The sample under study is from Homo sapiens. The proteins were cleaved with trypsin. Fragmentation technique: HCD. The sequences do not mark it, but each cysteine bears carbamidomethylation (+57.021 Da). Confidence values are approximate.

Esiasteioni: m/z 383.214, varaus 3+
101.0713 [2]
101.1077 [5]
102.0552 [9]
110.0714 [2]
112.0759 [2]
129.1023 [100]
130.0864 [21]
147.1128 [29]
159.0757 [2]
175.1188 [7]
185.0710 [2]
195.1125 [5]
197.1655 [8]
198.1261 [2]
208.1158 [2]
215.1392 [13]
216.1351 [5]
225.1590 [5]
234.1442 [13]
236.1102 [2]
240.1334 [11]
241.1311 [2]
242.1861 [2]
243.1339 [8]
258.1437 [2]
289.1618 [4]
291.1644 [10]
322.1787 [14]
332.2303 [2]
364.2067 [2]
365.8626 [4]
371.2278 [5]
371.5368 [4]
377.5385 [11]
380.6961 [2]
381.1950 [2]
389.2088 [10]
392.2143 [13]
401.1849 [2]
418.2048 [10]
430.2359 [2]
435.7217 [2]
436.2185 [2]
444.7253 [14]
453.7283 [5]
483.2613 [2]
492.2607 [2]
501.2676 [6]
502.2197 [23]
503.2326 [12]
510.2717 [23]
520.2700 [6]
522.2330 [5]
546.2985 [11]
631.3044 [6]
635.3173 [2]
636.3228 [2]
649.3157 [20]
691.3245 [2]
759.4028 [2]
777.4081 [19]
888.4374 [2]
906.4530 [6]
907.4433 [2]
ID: KLEKEQTGSK
Reliability: 99%
Modified residues: none | Elemental formula: C48H86N14O18 | Protein: PC4 and SFRS1-interacting protein (PSIP1, O75475) | Location: 467-476 | Organism: Homo sapiens | Observed mass: 1146.620 Da
Assigned peaks: [(101.0713, "immonium Q"), (101.1077, "a1"), (102.0552, "immonium E"), (129.1023, "y1-18"), (130.0864, "y1-17"), (147.1128, "y1"), (159.0757, "int(TG)"), (215.1392, "int(LE-28)"), (216.1351, "y2-18"), (225.1590, "b2-17"), (234.1442, "y2"), (240.1334, "int(EK-18)"), (242.1861, "b2"), (243.1339, "int(LE)"), (258.1437, "int(EK)"), (291.1644, "y3"), (371.2278, "b3"), (377.5385, "parent-17^3+"), (380.6961, "y7-17^2+"), (389.2088, "y7^2+"), (392.2143, "y4"), (444.7253, "y8-18^2+"), (453.7283, "y8^2+"), (492.2607, "b9-18^2+"), (501.2676, "b9^2+"), (510.2717, "y9^2+"), (520.2700, "y5"), (631.3044, "y6-18"), (649.3157, "y6"), (759.4028, "y7-18"), (777.4081, "y7"), (888.4374, "y8-18"), (906.4530, "y8")]